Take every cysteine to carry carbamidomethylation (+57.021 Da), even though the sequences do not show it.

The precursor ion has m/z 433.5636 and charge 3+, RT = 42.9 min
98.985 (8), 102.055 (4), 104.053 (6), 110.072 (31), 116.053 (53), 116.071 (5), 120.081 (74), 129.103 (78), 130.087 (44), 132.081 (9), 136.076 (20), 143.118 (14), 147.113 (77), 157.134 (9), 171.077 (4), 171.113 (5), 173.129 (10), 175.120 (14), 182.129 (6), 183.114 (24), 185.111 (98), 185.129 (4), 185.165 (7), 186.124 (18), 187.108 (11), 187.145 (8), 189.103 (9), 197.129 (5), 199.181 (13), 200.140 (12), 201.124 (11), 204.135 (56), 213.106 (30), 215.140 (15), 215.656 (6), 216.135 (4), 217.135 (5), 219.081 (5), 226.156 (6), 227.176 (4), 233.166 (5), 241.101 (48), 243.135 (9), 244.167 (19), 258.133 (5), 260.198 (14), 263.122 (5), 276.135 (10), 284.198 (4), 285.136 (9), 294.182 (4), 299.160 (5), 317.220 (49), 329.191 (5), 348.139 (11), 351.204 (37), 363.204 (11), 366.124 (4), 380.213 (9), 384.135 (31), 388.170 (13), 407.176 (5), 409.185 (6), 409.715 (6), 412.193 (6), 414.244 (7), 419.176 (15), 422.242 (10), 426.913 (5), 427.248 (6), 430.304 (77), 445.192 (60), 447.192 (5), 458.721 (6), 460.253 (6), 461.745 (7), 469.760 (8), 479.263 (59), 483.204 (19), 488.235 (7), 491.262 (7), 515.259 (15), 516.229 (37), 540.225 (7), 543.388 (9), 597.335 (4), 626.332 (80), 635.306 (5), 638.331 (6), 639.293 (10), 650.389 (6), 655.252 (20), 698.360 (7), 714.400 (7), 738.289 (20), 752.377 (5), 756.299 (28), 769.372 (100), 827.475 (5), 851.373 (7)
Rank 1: DMHVGDTIIGIK
Conf.: almost certain, 99%
Could also be: nothing close
Modifications: none
Molecular formula: C56H95N15O18S
Calculated monoisotopic mass: 1297.6700 Da
Intensity explained: 30%
Bond coverage: 9 of 11
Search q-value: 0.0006
Neutral mass: 1297.669 Da
Residues whose order the peaks leave open: D1-H3
Matched peaks: 104.053 (M immonium); 110.072 (H immonium); 129.103 (y1-H2O); 130.087 (y1-NH3); 147.113 (y1); 215.656 (y4 2+); 219.081 (a2); 260.198 (y2); 284.198 (internal-IIG); 317.220 (y3); 366.124 (b3-H2O); 384.135 (b3); 409.185 (internal-HVGD); 430.304 (y4); 483.204 (b4); 540.225 (b5); 543.388 (y5); 655.252 (b6); 738.289 (b7-H2O); 756.299 (b7); 851.373 (b8-H2O)

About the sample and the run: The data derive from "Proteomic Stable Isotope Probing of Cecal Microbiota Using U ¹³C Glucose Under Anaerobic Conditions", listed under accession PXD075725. The sample: organism: mouse cecal microbiota; treatment: 100% U-13C glucose labelling; medium: deoxygenated M9 medium with 0.3 g/L sodium thioglycolate; setting: anaerobic incubation. Cleavage enzyme: trypsin. Setup: Orbitrap Fusion Lumos, HCD.